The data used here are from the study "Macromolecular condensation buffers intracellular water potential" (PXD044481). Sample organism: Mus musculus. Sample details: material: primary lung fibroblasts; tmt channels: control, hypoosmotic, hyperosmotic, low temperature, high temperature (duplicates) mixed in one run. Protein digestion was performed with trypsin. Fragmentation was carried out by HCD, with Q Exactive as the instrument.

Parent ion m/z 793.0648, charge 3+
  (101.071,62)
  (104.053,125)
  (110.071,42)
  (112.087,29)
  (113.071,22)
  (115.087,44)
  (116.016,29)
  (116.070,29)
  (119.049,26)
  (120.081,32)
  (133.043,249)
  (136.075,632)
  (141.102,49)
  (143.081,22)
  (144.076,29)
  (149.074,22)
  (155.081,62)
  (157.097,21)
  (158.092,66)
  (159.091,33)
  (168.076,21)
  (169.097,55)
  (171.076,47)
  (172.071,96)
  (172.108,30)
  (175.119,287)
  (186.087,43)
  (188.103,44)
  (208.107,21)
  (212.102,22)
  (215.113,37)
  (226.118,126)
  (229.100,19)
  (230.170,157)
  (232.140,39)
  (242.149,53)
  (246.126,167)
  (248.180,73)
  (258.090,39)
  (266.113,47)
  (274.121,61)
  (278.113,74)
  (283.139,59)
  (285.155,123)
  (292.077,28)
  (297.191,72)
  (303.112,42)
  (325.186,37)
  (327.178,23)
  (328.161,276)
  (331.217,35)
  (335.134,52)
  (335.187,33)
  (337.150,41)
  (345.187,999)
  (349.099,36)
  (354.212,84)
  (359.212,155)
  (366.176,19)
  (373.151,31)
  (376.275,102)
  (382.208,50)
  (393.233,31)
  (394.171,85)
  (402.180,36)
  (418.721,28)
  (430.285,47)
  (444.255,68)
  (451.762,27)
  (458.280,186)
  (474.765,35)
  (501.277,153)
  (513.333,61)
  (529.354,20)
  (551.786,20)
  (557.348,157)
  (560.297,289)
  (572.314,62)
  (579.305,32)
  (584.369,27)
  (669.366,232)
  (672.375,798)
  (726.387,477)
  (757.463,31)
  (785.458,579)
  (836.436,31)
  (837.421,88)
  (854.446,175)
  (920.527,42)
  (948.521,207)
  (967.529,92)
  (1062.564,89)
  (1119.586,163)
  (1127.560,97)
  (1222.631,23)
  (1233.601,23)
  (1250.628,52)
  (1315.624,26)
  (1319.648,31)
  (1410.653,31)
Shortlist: {"[TMT6plex]-EVVDLYNGMC[Carbamidomethyl]LQGPAGVP[Oxidation]GR": "99%"}
Modified residues: a TMT 6/10/11-plex tag on the N-terminus, carbamidomethylation on C10 and oxidation on P18 | Precursor error: -1.8 ppm | Explained intensity: 82% | Protein: Collagen triple helix repeat-containing protein 1 (Cthrc1, Q9D1D6) | Organism: Mus musculus | Neutral mass: 2376.173 Da
What each peak is: y3 (345.187); b4 (672.375); imm(Y) (136.075); b5 (785.458); y8 (726.387); y1 (175.119); y3-NH3 (328.161); imm(C(cam)) (133.043); y7 (669.366); b6 (948.521); b2 (458.280); y9 (854.446); internal C[Carbamidomethyl]L-CO (246.126); b8 (1119.586); tag ion (230.170); b3 (557.348); b1 (359.212); y5 (501.277); internal GPA (226.118); imm(M) (104.053); y11 (1127.560); internal NG (172.071); y10 (967.529); b7 (1062.564); y9-NH3 (837.421); internal YN (278.113); y4 (444.255); y1-NH3 (158.092); imm(Q) (101.071); y6 (572.314); internal GP (155.081); internal C[Carbamidomethyl]L (274.121); internal QGP (283.139); internal PA (169.097); internal LQ (242.149); b9 (1250.628); internal YNG (335.134); internal PA-CO (141.102); internal P[Oxidation]G (171.076); a2 (430.285); internal QG (186.087); internal NGM (303.112); a6 (920.527); y2 (232.140); internal PAGV (325.186); y2-NH3 (215.113); internal C[Carbamidomethyl]LQ (402.180); internal GMC[Carbamidomethyl] (349.099); a1 (331.217); y7^2 (335.187); a5 (757.463); b10 (1410.653); internal NG-CO (144.076); imm(R-NH3) (112.087); internal MC[Carbamidomethyl] (292.077); y13 (1315.624); y3-H2O (327.178); a9 (1222.631); b9-NH3 (1233.601); internal P[Oxidation]G-CO (143.081); internal GV (157.097); a3 (529.354)